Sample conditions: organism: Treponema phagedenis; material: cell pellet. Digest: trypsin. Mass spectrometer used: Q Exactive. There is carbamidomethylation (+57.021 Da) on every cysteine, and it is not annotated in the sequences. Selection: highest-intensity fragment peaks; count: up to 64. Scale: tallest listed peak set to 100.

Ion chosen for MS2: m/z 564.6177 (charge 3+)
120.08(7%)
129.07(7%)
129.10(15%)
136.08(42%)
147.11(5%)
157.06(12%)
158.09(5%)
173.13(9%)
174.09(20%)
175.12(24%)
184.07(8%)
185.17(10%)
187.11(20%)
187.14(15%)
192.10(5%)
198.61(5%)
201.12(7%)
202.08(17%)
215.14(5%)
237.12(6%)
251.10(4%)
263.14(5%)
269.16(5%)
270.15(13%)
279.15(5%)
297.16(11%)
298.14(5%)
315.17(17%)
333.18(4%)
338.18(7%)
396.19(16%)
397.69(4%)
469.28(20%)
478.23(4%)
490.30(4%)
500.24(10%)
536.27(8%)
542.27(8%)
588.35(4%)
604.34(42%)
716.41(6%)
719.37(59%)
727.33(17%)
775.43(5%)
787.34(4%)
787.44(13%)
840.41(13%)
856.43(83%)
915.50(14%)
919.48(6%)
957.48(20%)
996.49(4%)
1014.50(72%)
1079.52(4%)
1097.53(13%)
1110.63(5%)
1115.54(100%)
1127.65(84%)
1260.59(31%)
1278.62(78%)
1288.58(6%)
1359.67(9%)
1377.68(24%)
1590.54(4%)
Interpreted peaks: 175.12 [y1 +R]; 490.30 [y4 +TTL]; 604.34 [y5 +N]; 719.37 [y6 +D]; 856.43 [y7 +H]; 957.48 [y8 +T]; 1014.50 [y9 +G]; 1115.54 [y10 +T]; 1278.62 [y11 +Y]; 1377.68 [y12 +V]; 202.08 [b2 +NS]; 315.17 [b3 +I]; 158.09 [y1-NH3]; 996.49 [y9-H2O]; 1097.53 [y10-H2O]; 1260.59 [y11-H2O]; 1359.67 [y12-H2O]; 184.07 [b2-H2O]; 297.16 [b3-H2O]; 298.14 [b3-NH3]; 174.09 [a2]; 173.13 [internal SI-CO]; 201.12 [internal SI]; 263.14 [internal VY]; 136.08 [imm Y]
Shortlist:
#1 NSIVYTGTHDNTTLR (0.99)
Formula: C71H114N22O26; Precursor mass error: +2.2 ppm; Share of listed intensity explained: 64%; Bonds covered: 11 of 14; Observed mass: 1690.831 Da; Residues whose order the peaks leave open: N1-S2, T12-L14
Likely co-fragmented peptide: TLQAQTLAAGR (2+, m/z 565.32): 215.14 [b2]; 588.35 [y6]; 716.41 [y7]; 787.44 [y8]; 915.50 [y9]